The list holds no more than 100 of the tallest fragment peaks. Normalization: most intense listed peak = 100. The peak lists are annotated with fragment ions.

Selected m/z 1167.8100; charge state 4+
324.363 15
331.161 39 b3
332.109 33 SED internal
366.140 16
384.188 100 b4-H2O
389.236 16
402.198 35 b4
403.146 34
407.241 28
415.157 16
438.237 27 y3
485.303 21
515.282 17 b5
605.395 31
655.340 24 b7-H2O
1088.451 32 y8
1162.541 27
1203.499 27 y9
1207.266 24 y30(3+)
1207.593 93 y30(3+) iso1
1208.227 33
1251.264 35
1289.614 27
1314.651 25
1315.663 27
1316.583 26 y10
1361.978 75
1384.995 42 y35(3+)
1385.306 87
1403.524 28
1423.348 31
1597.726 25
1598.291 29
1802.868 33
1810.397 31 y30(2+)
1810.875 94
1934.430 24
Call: TQTAIASEDMPNTLTEAEKLLTQHENIKNEIDNYEEDYQK isolated at M+1
Chance of being right: 0.40
Next best: TQTAIASEDMPN[+0.9840]TLTEAEKLLTQHENIKNEIDNYEEDYQK [0.05]; TQTAIASEDMPNTLTEAEKLLTQHEN[+0.9840]IKNEIDNYEEDYQK [0.05]
Neutral mass: 4667.211 Da (M+1 peak)

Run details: Source species: Homo sapiens. Peptides were generated by digestion with trypsin. The experiment used HCD for fragmentation.